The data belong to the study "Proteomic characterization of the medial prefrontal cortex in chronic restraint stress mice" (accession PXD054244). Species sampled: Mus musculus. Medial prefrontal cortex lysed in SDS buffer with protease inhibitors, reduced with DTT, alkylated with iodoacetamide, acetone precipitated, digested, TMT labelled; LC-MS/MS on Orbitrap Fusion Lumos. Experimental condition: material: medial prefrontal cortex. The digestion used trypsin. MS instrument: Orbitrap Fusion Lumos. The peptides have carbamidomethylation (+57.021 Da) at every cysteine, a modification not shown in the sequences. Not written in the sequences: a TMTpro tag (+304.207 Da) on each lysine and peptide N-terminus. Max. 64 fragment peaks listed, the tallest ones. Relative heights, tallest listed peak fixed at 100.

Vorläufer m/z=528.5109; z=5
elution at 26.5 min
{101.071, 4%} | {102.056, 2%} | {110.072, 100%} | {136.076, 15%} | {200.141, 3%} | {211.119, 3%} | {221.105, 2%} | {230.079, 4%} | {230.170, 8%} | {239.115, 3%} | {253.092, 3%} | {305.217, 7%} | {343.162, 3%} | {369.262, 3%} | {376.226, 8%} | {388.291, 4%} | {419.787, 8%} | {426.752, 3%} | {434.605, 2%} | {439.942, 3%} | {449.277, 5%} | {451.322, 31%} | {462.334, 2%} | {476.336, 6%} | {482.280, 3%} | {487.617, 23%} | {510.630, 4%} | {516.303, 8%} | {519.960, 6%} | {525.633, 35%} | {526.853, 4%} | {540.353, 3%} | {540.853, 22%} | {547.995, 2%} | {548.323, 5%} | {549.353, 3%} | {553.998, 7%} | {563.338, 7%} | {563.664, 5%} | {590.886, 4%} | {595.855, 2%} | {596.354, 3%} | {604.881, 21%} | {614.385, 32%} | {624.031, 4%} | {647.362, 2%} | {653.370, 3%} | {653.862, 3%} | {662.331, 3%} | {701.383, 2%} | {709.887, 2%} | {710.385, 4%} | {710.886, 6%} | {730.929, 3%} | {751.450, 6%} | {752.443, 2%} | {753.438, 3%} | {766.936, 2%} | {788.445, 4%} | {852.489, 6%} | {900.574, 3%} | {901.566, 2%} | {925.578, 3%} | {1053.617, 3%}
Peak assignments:
101.071 → Q immonium
102.056 → E immonium
110.072 → H immonium
136.076 → Y immonium
211.119 → int. TH-CO
221.105 → int. TH-H2O
230.079 → int. DN
239.115 → int. TH
253.092 → int. HD
305.217 → intact tag
343.162 → int. DNI
369.262 → b1²⁺
376.226 → y3²⁺
419.787 → b2²⁺
426.752 → y4²⁺
449.277 → b6³⁺
451.322 → y1
476.336 → b3²⁺
487.617 → b7³⁺
525.633 → b8³⁺
540.853 → b4²⁺
596.354 → b10³⁺
604.881 → b5²⁺
614.385 → y2
647.362 → y8²⁺
730.929 → b7²⁺
751.450 → y3
852.489 → y4
Candidate: KTLEQHDNIVTHYK (confidence 0.99)
Mods: only the fixed ones
Formula: C100[13C]21H195N25[15N]6O33
Calculated mass: 2637.5060 Da
Share of listed intensity explained: 73%
Bond coverage: 12 of 13
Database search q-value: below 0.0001
Taxon: Mus musculus
Observed mass: 2637.518 Da
Residues the ladder does not order: I9-V10